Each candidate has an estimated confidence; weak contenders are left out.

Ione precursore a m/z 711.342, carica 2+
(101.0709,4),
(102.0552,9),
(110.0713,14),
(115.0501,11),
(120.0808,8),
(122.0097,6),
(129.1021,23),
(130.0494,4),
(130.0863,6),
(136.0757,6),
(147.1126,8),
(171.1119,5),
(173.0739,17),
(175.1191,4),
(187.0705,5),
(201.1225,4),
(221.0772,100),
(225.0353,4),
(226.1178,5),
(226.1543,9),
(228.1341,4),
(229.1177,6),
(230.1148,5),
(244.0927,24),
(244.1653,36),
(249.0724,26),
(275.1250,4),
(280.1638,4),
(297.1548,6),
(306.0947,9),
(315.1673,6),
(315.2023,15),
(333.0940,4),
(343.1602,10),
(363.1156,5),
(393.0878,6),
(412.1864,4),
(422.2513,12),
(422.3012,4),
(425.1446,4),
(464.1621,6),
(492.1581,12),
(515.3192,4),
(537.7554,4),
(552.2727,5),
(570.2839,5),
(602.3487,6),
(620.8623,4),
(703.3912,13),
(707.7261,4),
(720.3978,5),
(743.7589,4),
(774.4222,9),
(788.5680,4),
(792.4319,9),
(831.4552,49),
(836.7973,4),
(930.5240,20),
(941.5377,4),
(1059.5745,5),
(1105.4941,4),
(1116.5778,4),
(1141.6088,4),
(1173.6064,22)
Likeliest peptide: C[Methylthio]VGGEVGATSSLAPK, 99%
Mods: methylthio (MMTS) blocking on C1; Monoisotopic mass: 1420.6690 Da; Bonds covered: 11 of 14; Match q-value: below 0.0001; From protein: Large ribosomal subunit protein uL11 (LOC103515306, A0A1S4EIR4); Taxon: Diaphorina citri; Order taken from the database: C1-V2, G7-A8, S11-L12
Peak annotations: 102.0552 -> imm. E | 115.0501 -> GG internal | 122.0097 -> a1 | 129.1021 -> y1-H2O | 130.0863 -> y1-NH3 | 147.1126 -> y1 | 187.0705 -> GE internal | 201.1225 -> SL internal | 221.0772 -> a2 | 226.1543 -> y2-H2O | 228.1341 -> VGA internal | 229.1177 -> EV internal | 230.1148 -> GAT internal | 244.0927 -> GGE internal | 244.1653 -> y2 | 249.0724 -> b2 | 306.0947 -> b3 | 315.2023 -> y3 | 343.1602 -> VGGE internal | 363.1156 -> b4 | 464.1621 -> a5 | 492.1581 -> b5 | 515.3192 -> y5 | 602.3487 -> y6 | 703.3912 -> y7 | 831.4552 -> y9 | 930.5240 -> y10 | 1059.5745 -> y11 | 1116.5778 -> y12 | 1173.6064 -> y13

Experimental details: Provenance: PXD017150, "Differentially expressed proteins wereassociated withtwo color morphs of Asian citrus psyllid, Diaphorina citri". In terms of species, the sample is from Diaphorina citri. The sample was digested using trypsin. Data were collected on Q Exactive.